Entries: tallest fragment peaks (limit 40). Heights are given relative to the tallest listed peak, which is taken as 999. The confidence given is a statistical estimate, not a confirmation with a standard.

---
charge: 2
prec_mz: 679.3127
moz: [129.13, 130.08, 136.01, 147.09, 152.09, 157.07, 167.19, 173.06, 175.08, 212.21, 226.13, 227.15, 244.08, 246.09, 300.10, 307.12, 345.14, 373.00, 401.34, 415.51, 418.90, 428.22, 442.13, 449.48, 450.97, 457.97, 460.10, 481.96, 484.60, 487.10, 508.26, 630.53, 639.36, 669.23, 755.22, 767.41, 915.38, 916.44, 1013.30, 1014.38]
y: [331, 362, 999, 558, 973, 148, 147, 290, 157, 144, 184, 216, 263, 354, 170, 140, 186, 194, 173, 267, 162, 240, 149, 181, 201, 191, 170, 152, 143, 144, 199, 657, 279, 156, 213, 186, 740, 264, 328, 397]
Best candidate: SRES[+79.9663]LNMDVVK
Match confidence: 0.95
Modifications: phosphorylation on S4; Molecular formula: C52H93N16O22PS; Protein match: Kinesin light chain 1 (Klc1, O88447); Residues: 520-530; Taxon: Mus musculus; Stretches of unproven order: S1-R2, S4-M7
Matched peaks: 915.38 = b8-H3PO4; 630.53 = parent-H3PO4^2+; 147.09 = y1; 1014.38 = b9-H3PO4; 246.09 = y2; 129.13 = y1-H2O; 1013.30 = b8; 916.44 = b8-H3PO4 iso1; 244.08 = b2; 227.15 = b2-NH3; 373.00 = b3; 345.14 = y3 or a3; 226.13 = b2-H2O; 460.10 = y4; 669.23 = b6-H3PO4; 442.13 = b4-H3PO4

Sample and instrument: This sample is of Mus musculus origin. The sample: material: endothelial cells; extract: phosphopeptide enrichment, TiO2. Acquired on Orbitrap Fusion Lumos. Fragment tolerance: 0.5 m/z.